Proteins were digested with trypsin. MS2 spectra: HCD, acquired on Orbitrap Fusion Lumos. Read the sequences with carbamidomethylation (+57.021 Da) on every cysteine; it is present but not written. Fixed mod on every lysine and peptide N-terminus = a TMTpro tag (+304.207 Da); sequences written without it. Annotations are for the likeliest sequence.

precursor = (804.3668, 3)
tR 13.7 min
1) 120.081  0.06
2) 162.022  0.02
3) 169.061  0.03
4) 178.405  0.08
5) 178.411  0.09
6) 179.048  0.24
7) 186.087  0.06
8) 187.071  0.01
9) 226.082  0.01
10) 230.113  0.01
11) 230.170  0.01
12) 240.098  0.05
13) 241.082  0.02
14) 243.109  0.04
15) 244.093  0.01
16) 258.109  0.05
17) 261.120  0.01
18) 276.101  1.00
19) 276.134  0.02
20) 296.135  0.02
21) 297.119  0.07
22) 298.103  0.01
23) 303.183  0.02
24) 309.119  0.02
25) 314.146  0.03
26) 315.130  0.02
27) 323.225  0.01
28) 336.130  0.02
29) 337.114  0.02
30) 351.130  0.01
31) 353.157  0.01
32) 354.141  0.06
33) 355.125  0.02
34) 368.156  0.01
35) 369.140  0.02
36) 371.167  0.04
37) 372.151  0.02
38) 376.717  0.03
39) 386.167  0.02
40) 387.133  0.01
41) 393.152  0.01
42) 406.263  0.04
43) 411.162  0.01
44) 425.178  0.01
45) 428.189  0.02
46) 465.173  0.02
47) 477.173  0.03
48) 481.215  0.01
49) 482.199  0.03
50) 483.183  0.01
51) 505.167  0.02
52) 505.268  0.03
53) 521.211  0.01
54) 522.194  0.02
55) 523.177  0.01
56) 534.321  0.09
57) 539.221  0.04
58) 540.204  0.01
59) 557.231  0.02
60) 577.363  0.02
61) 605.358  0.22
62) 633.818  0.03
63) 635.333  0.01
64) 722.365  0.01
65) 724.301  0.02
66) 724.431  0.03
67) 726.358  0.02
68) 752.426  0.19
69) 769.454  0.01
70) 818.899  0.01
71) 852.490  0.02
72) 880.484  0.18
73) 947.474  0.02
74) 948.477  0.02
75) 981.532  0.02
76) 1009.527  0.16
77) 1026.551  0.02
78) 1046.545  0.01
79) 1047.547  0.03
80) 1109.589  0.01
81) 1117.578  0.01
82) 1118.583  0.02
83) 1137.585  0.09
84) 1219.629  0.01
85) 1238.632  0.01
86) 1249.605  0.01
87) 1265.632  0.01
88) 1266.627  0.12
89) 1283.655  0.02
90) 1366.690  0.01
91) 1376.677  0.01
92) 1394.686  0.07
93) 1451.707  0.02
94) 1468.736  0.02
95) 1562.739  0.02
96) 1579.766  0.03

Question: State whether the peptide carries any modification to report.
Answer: No reportable modification.

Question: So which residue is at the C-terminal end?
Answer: That is cysteine (C).

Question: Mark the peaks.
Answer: 120.081 imm F, 169.061 internal GE-H2O, 179.048 y1+, 186.087 internal QG, 187.071 internal GE, 230.113 internal QE-CO, 240.098 internal QE-H2O, 243.109 internal GQG, 258.109 internal QE, 276.101 y2+, 276.134 internal FQ, 297.119 internal EQG-H2O, 314.146 internal QGQ, 315.130 internal EQG, 368.156 internal QEQ-H2O, 371.167 internal QGQG, 372.151 internal GQGE, 386.167 internal QEQ, 387.133 y3-H2O+, 406.263 b1+, 534.321 b2+, 577.363 a3+, 605.358 b3+, 724.431 a4+, 752.426 b4+, 852.490 a5+, 880.484 b5+, 981.532 a6+, 1009.527 b6+, 1109.589 a7+, 1137.585 b7+, 1238.632 a8+, 1249.605 b8-NH3+, 1266.627 b8+, 1366.690 a9+, 1376.677 b9-H2O+, 1394.686 b9+, 1451.707 b10+, 1562.739 b11-NH3+, 1579.766 b11+

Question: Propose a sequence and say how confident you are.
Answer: TQAFQEQEQGQGQGQGEPC, probability 99%

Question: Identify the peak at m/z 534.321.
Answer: The signal at m/z 534.321 is annotated b2+: the first 2 residues (TQ), charge 1+.

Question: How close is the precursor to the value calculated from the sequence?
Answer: +0.2 ppm, based on a calculated m/z of 804.3666.

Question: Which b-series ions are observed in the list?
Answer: b1, b2, b3, b4, b5, b6, b7, b8, b9, b10 and b11.